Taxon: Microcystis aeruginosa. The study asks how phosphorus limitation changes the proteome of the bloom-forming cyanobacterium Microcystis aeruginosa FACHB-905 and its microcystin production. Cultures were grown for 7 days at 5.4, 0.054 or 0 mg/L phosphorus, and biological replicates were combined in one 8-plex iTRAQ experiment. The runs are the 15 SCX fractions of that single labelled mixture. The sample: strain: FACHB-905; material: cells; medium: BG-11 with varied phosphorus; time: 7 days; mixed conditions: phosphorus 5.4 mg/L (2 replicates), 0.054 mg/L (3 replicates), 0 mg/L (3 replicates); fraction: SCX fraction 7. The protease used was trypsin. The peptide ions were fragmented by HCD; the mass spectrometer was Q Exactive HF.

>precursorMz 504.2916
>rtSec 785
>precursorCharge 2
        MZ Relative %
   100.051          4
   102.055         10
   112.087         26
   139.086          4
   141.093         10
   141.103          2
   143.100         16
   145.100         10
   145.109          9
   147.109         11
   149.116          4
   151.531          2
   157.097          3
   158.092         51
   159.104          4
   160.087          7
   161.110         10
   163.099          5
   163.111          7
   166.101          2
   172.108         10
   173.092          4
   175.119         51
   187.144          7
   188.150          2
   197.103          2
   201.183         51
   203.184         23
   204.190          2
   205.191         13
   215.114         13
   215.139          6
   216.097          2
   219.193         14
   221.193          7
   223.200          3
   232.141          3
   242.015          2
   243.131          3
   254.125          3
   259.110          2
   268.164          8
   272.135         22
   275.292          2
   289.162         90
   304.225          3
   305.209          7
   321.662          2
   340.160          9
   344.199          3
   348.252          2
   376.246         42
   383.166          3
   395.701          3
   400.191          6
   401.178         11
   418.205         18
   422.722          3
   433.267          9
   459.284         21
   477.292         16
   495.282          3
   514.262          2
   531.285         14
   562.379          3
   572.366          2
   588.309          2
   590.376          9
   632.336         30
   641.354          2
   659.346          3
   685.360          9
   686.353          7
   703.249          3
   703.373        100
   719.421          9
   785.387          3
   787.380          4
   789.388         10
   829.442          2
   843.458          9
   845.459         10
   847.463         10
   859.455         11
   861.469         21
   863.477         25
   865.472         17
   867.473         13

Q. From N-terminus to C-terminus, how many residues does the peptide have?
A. Peptide length = 7 residues.

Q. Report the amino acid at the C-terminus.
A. R (arginine).

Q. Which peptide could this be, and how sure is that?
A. (itraq8)-ATIEGGR
Est. probability: 99%

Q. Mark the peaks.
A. y1 +R = 175.119, y2 +G = 232.141, y3 +G = 289.162, y4 +E = 418.205, y5 +I = 531.285, y6 +T = 632.336, b1 +(itraq8)-A = 376.246, b2 +T = 477.292, b3 +I = 590.376, b4 +E = 719.421, y1-NH3 = 158.092, y2-NH3 = 215.114, y3-NH3 = 272.135, y4-H2O = 400.191, y4-NH3 = 401.178, y5-NH3 = 514.262, b2-H2O = 459.284, b3-H2O = 572.366, a1 = 348.252, a3 = 562.379, p-H2O(2+) = 495.282, internal-TI-CO = 187.144, internal-TI = 215.139, internal-IE = 243.131, imm E = 102.055, imm R-NH3 = 112.087, cleaved tag = 305.209

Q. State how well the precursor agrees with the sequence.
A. The error is -2.7 ppm relative to the theoretical m/z of 504.2930.

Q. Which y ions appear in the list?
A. y1, y2, y3, y4, y5 and y6.